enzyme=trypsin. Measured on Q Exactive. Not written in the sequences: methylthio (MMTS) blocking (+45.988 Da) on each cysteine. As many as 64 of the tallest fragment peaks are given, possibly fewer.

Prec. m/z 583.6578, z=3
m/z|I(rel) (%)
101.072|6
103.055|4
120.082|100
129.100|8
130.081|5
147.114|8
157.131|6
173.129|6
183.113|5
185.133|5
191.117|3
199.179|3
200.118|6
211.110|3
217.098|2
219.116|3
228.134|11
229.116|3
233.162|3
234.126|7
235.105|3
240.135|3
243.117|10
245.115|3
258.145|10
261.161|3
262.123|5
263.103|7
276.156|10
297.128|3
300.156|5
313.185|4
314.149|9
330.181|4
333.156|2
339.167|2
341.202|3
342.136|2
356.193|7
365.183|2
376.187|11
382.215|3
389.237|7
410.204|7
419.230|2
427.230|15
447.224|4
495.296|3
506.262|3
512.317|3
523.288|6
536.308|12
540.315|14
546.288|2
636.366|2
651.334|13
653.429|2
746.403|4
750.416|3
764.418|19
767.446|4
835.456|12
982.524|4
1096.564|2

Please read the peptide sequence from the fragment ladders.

Precursor record: m/z 583.6578 | charge 3+ | neutral mass 1747.952 Da.

The y series goes from the C-terminus, and its starting value is water plus a proton (19.018):
y1 147.114: +128.096 = K
y2 276.156: +129.042 = E
y3 389.237: +113.081 = L/I
y4 536.308: +147.071 = F
y5 651.334: +115.026 = D
y6 764.418: +113.084 = L/I
y7 835.456: +71.038 = A
y8 982.524: +147.068 = F
y9 1096.564: +114.040 = N
MH+ exceeds the last y ion by 652.39, corresponding to a stretch that the mass alone does not identify

The b ladder begins at 1.007 (a proton) and is read from the N-terminus:
b2 228.134: +227.127 = a gap, perhaps A + R, or L/I + N, or Q + V
b3 356.193: +128.059 = Q
b4 427.230: +71.037 = A
b5 540.315: +113.085 = L/I
b7 767.446: +227.131 = a gap, perhaps A + R, or L/I + N, or Q + V

Joining the ladders at b 540.315 and y 1096.564: 113.09 = L/I

What the steps support is [227.127 Da]QALLNFALDFLEK; they leave the rest open. Leu and Ile weigh the same, so both are written L.

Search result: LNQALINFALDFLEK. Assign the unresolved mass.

227.127 Da is LN, whose residues add up to 227.127.
The whole peptide comes to 1747.951 Da, against 1747.952 measured.

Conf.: 99%
Annotated peaks: y1 at 147.114, y2 at 276.156, y3 at 389.237, y4 at 536.308, y5 at 651.334, y6 at 764.418, y7 at 835.456, y8 at 982.524, y9 at 1096.564, b2 at 228.134, b3 at 356.193, b4 at 427.230, b5 at 540.315, b7 at 767.446, y2-H2O at 258.145, y6-H2O at 746.403, b2-NH3 at 211.110, b3-NH3 at 339.167, b4-NH3 at 410.204, b5-NH3 at 523.288, b6-NH3 at 636.366, b7-NH3 at 750.416, a5 at 512.317, internal LD at 229.116, internal FL at 261.161, internal DF at 263.103, internal ALD at 300.156, internal QAL at 313.185, internal NQA at 314.149, internal NFA at 333.156, internal LDF at 376.187, internal FALD at 447.224, imm Q at 101.072, imm F at 120.082